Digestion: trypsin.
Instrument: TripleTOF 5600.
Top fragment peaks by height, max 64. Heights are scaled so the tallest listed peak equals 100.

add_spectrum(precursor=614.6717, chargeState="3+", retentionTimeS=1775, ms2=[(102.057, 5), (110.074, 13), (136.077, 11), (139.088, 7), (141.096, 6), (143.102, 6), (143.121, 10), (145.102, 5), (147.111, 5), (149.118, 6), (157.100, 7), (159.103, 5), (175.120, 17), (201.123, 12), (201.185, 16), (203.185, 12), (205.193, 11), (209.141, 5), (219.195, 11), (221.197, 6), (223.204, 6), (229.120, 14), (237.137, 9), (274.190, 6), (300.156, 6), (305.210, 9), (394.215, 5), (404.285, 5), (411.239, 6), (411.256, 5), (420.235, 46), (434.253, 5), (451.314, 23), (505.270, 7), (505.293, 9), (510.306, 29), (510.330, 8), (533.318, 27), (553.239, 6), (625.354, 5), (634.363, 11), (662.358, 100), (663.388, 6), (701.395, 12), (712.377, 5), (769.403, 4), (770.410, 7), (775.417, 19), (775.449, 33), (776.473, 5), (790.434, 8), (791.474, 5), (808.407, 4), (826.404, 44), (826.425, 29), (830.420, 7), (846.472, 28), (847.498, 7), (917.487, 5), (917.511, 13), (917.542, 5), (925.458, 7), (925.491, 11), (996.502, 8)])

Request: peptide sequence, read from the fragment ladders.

The precursor ion (m/z 614.6717, charge 3+) has a neutral mass of 1840.993 Da.

y ions in order from the C-terminus, measured from water plus a proton (19.018):
y1 175.120: +156.102 = R
y2 274.190: +99.070 = V
y3 411.239: +137.049 = H
y4 510.306: +99.067 = V
y6 712.377: +202.071 = a mass that would fit A + M, or D + S
y7 769.403: +57.026 = G
y8 826.425: +57.022 = G
y9 925.491: +99.066 = V
Step from the last y ion to MH+: 916.51 = an unresolved gap

b ions, from the N-terminus, starting at a proton (1.007):
b1 420.235: +419.228 = D with the terminal +304.21
b2 533.318: +113.083 = L/I
b3 662.358: +129.040 = E
b4 775.449: +113.091 = L/I
b5 846.472: +71.023 = A
b6 917.511: +71.039 = A

These steps get as far as [iTRAQ8plex]-DLELAAVGG[202.071 Da]VHVR, leaving the gaps open. I and L are not distinguished.

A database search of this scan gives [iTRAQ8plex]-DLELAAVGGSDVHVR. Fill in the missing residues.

The gap of 202.071 is SD, calculated 202.059.
Peptide mass: 1840.995 Da (calculated).

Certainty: high, 99%
Marked peaks:
  110.074 immonium H
  175.120 y1
  274.190 y2
  305.210 cleaved tag
  394.215 y3-NH3
  411.239 y3
  420.235 b1
  510.306 y4
  533.318 b2
  625.354 y5
  634.363 a3
  662.358 b3
  712.377 y6
  769.403 y7
  775.449 b4
  808.407 y8-H2O
  826.425 y8
  846.472 b5
  917.511 b6
  925.491 y9